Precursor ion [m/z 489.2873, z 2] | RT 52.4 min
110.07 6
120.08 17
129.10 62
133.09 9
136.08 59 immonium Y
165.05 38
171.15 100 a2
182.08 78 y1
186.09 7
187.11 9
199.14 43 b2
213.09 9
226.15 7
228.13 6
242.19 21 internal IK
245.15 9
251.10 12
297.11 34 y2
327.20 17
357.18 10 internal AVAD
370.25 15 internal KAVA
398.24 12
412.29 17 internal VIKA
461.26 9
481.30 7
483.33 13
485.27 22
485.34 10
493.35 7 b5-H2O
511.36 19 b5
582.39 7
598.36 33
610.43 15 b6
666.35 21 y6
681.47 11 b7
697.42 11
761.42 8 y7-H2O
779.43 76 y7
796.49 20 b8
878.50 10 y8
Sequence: VVIKAVADY, probability 0.99
Chemical formula: C46H76N10O13 | Mass error: +0.7 ppm | Matched intensity: 63% | Cleavages seen: 7 of 8 | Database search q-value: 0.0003 | Organism: Homo sapiens | Order not shown by the fragments: K4-A5

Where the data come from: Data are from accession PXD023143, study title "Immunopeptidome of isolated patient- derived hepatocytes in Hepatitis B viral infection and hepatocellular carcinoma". Sample: Homo sapiens. Sample conditions: extract: HLA-I bound peptides (immunoprecipitation). Keep in mind that nobody digested this sample with a protease before measuring it. Mass spectrometer: Orbitrap Fusion Lumos. Fragmentation method: HCD.